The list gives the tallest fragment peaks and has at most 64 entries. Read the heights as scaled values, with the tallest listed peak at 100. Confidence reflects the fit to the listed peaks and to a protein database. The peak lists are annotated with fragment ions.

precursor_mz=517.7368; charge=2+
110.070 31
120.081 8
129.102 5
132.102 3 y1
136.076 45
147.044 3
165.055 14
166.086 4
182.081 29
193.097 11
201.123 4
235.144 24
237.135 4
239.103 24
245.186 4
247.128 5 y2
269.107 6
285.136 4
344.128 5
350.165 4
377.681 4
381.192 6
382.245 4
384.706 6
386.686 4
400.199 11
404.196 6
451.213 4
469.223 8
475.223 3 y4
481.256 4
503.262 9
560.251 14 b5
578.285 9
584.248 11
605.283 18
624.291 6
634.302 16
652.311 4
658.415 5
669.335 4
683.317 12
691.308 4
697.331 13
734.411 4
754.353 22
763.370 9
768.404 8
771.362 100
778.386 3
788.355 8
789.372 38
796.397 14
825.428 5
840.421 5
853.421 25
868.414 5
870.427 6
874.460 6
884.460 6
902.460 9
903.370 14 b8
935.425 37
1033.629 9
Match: KENGMPMDI (0.90)
Modifications: none; Calculated monoisotopic mass: 1033.4573 Da; Explained intensity: 5%; Bonds covered: 3 of 8; Protein: Neuroplastin (NPTN, Q9Y639); Protein's organism: Homo sapiens; Neutral mass: 1033.459 Da; Residues the ladder does not order: K1-M5, P6-M7
Probable second peptide in the scan: YVHMVTHF [z=2] - 166.086 [y1] | 400.199 [b3] | 404.196 [y3] | 503.262 [y4] | 634.302 [y5] | 771.362 [y6] | 868.414 [b7] | 870.427 [y7]

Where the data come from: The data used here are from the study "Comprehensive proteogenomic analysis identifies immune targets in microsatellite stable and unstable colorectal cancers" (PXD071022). Source species: Homo sapiens. Recorded for this sample: material: primary tumor tissue (sigmoid colon); clinical group: colon adenocarcinoma; extract: HLA class I peptides (W6/32 immunoprecipitation). Was there a digestion step? No, the peptides were measured without protease treatment. Tandem mass spectra were obtained on Orbitrap Ascend.